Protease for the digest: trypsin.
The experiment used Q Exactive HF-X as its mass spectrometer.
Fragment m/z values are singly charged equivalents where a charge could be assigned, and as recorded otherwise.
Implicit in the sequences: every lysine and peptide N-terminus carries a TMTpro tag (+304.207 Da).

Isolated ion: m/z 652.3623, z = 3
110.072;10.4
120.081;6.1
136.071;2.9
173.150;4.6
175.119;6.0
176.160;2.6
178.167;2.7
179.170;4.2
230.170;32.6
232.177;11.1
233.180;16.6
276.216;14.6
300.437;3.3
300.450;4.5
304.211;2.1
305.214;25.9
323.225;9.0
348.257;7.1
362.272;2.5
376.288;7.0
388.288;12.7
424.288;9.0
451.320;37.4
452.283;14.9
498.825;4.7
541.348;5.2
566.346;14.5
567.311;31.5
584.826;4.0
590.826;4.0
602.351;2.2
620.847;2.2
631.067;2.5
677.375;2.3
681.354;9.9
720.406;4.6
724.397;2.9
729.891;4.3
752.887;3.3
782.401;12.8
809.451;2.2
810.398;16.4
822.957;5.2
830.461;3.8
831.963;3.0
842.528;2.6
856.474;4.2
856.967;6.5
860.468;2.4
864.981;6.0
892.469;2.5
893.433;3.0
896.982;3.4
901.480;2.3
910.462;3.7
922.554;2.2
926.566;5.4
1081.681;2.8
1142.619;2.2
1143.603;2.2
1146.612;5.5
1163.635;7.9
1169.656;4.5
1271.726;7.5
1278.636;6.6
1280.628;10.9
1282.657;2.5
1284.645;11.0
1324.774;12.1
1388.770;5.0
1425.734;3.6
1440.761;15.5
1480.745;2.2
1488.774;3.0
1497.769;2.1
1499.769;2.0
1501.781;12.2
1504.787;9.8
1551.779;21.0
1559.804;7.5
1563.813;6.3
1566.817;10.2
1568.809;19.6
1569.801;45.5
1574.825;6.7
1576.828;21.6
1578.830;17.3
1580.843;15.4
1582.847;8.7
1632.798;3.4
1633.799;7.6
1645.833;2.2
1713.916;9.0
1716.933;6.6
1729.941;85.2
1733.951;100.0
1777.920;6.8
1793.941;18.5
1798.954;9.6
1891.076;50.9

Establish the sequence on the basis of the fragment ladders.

The neutral mass of the precursor (m/z 652.3623, 3+) is 1954.065 Da.

The y series goes from the C-terminus, and its starting value is water plus a proton (19.018):
y1 451.320: +432.302 = K(+304.21)
y2 566.346: +115.026 = D
y ion 1388.770: +822.424 = an unread stretch
From the last y ion to the whole peptide (MH+): 566.30 = perhaps D + F, or M + M, after taking off the terminal +304.21 (order unknown)

b series, read from the N-terminus, beginning at a proton (1.007):
b1 452.283: +451.276 = F with the terminal +304.21
b2 567.311: +115.028 = D
b3 681.354: +114.043 = N
b4 810.398: +129.044 = E

Joining the ladders at b 810.398 and y 566.346: 579.34 = perhaps K(+304.21) + M(+15.99) (order unknown)

Result: FDNE[gap 579.34]DK, incomplete where a mass is shown.

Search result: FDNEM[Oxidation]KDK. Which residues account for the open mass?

579.34 = M[Oxidation]K[TMTpro] (calculated 579.338)
Total: 1954.065 Da calculated, 1954.065 Da from the precursor.

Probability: 99%
Assigned peaks:
y1 451.32
b2 567.31
intact tag 305.21
b4 810.40
b7-CH4SO 1440.76
b1 452.28
y2 566.35
a4 782.40
y6-CH4SO 1324.77
b3 681.35
a1 424.29
immonium F 120.08
y6 1388.77
b7++ 752.89
b5-CH4SO 893.43